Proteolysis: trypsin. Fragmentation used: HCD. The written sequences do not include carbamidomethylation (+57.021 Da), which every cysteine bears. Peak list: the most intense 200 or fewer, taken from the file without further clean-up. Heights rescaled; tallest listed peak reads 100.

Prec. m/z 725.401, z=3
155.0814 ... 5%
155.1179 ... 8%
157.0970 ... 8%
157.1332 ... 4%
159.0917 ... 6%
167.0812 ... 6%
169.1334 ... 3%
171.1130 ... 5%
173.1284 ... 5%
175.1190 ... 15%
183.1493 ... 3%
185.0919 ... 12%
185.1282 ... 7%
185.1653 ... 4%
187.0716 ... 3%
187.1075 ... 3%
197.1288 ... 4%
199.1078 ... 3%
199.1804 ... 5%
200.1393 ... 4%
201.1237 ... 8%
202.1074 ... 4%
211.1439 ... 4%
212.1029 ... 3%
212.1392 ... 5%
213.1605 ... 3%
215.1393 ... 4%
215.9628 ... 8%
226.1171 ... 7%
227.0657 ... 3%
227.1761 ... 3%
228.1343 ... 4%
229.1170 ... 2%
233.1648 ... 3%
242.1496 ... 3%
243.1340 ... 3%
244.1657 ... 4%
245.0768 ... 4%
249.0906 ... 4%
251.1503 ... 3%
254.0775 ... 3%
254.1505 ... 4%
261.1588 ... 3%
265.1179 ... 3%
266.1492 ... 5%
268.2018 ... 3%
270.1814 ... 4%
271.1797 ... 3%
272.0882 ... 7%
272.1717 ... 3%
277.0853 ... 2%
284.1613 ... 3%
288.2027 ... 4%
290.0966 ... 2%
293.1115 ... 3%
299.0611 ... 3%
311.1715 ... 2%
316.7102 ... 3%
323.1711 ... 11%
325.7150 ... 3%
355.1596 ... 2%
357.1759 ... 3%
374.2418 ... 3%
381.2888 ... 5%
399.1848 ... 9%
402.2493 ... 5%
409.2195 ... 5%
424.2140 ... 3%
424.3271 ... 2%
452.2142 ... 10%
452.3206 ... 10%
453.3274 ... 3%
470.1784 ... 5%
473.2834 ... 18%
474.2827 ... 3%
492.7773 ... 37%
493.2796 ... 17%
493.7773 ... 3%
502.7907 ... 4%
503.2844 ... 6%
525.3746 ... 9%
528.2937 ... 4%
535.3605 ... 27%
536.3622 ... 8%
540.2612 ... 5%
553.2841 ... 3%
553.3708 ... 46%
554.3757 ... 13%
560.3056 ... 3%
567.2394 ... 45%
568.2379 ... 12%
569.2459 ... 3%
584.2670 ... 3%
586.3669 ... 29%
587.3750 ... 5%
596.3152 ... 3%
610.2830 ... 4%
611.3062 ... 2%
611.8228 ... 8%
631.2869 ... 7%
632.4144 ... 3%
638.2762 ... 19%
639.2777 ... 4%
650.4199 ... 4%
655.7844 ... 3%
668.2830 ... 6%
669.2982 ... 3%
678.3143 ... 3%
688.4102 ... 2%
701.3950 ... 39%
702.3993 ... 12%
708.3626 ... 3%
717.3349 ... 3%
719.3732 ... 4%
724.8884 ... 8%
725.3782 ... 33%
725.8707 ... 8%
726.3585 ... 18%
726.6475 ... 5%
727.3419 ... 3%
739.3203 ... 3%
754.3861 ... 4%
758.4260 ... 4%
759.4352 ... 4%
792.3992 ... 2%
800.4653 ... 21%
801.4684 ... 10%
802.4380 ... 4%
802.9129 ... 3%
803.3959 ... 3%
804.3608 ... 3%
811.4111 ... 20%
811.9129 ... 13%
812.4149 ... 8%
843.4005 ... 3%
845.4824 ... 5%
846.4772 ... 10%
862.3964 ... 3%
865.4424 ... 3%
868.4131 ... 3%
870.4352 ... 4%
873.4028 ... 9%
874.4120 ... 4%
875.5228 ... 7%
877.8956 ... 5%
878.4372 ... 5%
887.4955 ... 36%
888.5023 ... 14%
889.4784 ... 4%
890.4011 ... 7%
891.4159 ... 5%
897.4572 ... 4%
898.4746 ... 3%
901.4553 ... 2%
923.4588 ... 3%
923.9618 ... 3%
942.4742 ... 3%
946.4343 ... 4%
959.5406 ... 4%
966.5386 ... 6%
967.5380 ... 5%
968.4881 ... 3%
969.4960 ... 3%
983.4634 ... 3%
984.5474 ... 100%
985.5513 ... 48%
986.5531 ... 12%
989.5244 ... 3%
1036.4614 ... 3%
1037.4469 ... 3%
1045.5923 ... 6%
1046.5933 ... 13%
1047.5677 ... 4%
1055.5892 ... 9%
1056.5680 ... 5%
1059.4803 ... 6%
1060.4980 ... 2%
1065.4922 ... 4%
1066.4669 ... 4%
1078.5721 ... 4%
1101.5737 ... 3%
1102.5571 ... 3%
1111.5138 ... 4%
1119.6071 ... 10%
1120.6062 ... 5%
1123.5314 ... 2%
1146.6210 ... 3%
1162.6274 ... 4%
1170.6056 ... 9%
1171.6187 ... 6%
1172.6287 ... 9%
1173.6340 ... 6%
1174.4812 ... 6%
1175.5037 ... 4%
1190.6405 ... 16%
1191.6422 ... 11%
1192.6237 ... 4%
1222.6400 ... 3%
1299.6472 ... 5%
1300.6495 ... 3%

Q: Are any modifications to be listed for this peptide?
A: Yes (an acetaldehyde adduct on the N-terminus).

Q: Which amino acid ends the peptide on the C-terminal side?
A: That is arginine (R).

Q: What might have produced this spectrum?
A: [Delta:H(2)C(2)]-KILATPPQEDAPSVDIANIR
P(correct): 85%

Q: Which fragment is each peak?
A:
175.1190  y1
288.2027  y2
402.2493  y3
473.2834  y4
586.3669  y5
701.3950  y6
800.4653  y7
887.4955  y8
984.5474  y9
492.7773  y9++
1055.5892  y10
528.2937  y10++
1170.6056  y11
1299.6472  y12
811.4111  y15++
897.4572  y17++
155.1179  b1
268.2018  b2
381.2888  b3
452.3206  b4
553.3708  b5
650.4199  b6
325.7150  b6++
374.2418  b7++
875.5228  b8
502.7907  b9++
1119.6071  b10
560.3056  b10++
1190.6405  b11
271.1797  y2-NH3
966.5386  y9-H2O
535.3605  b5-H2O
632.4144  b6-H2O
316.7102  b6-H2O++
1172.6287  b11-H2O
424.3271  a4
525.3746  a5
157.0970  int(PS-CO)
157.1332  int(LA-CO)
167.0812  int(PS-H2O)
171.1130  int(TP-CO)
185.0919  int(PS)
185.1282  int(LA)
187.0716  int(DA)
187.1075  int(SV)
199.1078  int(TP)
199.1804  int(IL-CO)
200.1393  int(NI-CO)
201.1237  int(DI-CO)
226.1171  int(PQ)
227.0657  int(ED-H2O)
227.1761  int(IL)
228.1343  int(NI)
229.1170  int(DI)
245.0768  int(ED)
266.1492  int(PSV-H2O)
284.1613  int(PSV)
323.1711  int(PPQ)
355.1596  int(PQE)
399.1848  int(PSVD)
452.2142  int(PPQE)
567.2394  int(PPQED)
638.2762  int(PPQEDA)
453.3274  b4 isotope
474.2827  y4 isotope
493.2796  y9++ isotope
493.7773  y9++ 2nd isotope
536.3622  b5-H2O isotope
554.3757  b5 isotope
568.2379  int(PPQED) isotope
569.2459  int(PPQED) 2nd isotope
587.3750  y5 isotope
639.2777  int(PPQEDA) isotope
702.3993  y6 isotope
801.4684  y7 isotope
811.9129  y15++ isotope
812.4149  y15++ 2nd isotope
888.5023  y8 isotope
967.5380  y9-H2O isotope
985.5513  y9 isotope
986.5531  y9 2nd isotope
1120.6062  b10 isotope
1171.6187  y11 isotope
1173.6340  b11-H2O isotope
1191.6422  b11 isotope
1300.6495  y12 isotope

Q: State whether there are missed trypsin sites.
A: Missed after K1; count 1.

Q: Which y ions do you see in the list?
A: y1, y2, y3, y4, y5, y6, y7, y8, y9, y10, y11, y12, y15 and y17.

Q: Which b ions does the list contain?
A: b1, b2, b3, b4, b5, b6, b7, b8, b9, b10 and b11.